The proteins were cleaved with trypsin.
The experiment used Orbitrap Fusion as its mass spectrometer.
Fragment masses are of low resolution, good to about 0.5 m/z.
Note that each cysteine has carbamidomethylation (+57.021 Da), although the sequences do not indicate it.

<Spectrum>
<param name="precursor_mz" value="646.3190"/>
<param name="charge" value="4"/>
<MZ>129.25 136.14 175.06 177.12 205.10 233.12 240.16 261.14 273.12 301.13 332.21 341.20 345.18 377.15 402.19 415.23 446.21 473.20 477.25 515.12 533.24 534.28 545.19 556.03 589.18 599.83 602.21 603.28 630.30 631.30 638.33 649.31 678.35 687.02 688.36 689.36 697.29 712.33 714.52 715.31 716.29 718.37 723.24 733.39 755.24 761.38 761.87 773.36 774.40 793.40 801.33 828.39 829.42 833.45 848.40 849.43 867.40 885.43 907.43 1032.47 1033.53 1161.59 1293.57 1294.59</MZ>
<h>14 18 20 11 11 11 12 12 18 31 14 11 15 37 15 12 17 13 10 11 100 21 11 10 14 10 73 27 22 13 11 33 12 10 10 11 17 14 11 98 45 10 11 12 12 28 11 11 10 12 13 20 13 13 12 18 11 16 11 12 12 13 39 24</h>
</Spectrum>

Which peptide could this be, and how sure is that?
1) HYTAELLGFEKPYANSLDGVSDR: very strong

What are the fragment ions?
{"y1": 175.06, "y3": 377.15, "y5": 533.24, "y7": 761.38, "y8": 848.40, "y10": 1033.53, "y12": 1293.57, "y15 2+": 849.43, "b2": 301.13, "b3": 402.19, "b4": 473.20, "b5": 602.21, "b6": 715.31, "b7": 828.39, "b8": 885.43, "b9": 1032.47, "b10": 1161.59, "y6-H2O": 630.30, "b6-H2O": 697.29, "b8-H2O": 867.40, "a2 or y2-NH3": 273.12, "Y immonium": 136.14, "y5 iso1": 534.28, "b5 iso1": 603.28, "b6 iso1": 716.29, "b7 iso1": 829.42, "y12 iso1": 1294.59}

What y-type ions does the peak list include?
y1, y3, y5, y7, y8, y10, y12 and y15.

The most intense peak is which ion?
You are looking at y5 at m/z 533.24, which corresponds to the last 5 residues (GVSDR), charge 1+.

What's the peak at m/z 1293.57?
Ion y12 is the peak at m/z 1293.57: the last 12 residues (PYANSLDGVSDR), charge 1+.

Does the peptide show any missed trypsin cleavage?
Missed cleavages: none.